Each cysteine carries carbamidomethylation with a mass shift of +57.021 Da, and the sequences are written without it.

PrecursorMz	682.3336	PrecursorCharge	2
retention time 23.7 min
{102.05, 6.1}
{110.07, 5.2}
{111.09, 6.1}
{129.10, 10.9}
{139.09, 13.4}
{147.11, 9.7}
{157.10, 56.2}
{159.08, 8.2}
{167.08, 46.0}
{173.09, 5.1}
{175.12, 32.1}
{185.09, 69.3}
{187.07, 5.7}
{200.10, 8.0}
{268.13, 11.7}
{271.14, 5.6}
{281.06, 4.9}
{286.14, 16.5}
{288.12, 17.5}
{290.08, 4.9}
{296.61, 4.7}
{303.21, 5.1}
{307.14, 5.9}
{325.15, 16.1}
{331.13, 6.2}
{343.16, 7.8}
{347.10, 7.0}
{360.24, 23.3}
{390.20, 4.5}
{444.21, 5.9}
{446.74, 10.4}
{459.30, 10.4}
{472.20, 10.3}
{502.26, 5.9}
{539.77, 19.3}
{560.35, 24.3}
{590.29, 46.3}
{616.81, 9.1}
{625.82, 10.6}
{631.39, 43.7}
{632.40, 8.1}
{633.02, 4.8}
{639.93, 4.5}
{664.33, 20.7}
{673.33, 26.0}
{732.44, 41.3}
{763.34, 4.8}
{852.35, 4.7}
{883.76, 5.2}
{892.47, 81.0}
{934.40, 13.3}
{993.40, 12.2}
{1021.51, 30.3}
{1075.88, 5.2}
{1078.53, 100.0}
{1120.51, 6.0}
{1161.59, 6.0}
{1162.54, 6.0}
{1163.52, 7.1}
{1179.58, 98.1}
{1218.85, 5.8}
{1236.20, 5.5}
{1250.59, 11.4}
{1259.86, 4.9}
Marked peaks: y1 (175.12), y2 (303.21), y3 (360.24), y4 (459.30), y5 (560.35), y6 (631.39), y7 (732.44), y8 (892.47), y8(2+) (446.74), y9 (1021.51), y10 (1078.53), y10(2+) (539.77), y11 (1179.58), y11(2+) (590.29), y12(2+) (625.82), b2 (185.09), b3 (286.14), b4 (343.16), b5 (472.20), y9-H2O(2+) (502.26), y12-H2O(2+) (616.81), b2-H2O (167.08), b3-H2O (268.13), b4-H2O (325.15), a2 (157.10), precursor-H2O(2+) (673.33), int. TG (159.08), int. AT (173.09), int. TGE (288.12), int. GEC (347.10), Imm-E (102.05)
ID: [Acetyl]-AATGECTATVGKR (99%)
Mass error: -2.6 ppm | Bond coverage: 12 of 12 | Species: Homo sapiens | Neutral mass: 1362.653 Da | Order not fixed by the main ion series: none

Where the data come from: The sample derives from Homo sapiens. The peptides come from proteins digested with trypsin. Ions fragmented via HCD.